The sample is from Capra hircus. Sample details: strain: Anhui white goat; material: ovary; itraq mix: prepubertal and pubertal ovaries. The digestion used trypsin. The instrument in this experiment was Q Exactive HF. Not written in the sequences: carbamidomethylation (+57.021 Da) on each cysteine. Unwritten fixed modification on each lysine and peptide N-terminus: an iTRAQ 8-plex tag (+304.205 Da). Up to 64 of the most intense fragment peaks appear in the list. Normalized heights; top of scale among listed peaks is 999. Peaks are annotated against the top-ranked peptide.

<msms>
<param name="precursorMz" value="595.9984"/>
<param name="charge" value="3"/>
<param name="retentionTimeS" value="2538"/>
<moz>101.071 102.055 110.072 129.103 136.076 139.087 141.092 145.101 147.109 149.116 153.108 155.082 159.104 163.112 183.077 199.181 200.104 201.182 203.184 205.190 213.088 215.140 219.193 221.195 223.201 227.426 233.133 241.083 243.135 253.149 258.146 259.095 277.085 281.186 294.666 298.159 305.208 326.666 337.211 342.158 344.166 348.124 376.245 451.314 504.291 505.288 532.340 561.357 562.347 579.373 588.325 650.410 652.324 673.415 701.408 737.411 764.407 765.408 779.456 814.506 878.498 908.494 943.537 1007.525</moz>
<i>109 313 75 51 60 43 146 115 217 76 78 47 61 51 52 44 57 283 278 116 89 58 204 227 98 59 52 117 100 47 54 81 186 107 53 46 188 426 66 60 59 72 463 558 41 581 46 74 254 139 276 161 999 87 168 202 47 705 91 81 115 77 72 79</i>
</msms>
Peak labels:
101.07 → immonium Q
102.06 → immonium E
200.10 → internal-AQ
277.09 → internal-EM(ox)
305.21 → intact tag
376.25 → b1
451.31 → y1
505.29 → b2
562.35 → y2-NH3
579.37 → y2
588.33 → b3-CH4SO
650.41 → y3
652.32 → b3
701.41 → b4-CH4SO
737.41 → a4
765.41 → b4
779.46 → y4
878.50 → b5
908.49 → y5
943.54 → b6-CH4SO
1007.53 → b6
Proposed peptide: AEM(ox)LLEEAQK
Conf.: firm, 99%
Modified residues: oxidation on M3
Elemental formula: C63[13C]14H132N18[15N]2O25S
Share of listed intensity explained: 58%
Bonds covered: 9 of 9
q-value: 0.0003
Neutral mass: 1784.973 Da
Residues whose order the peaks leave open: none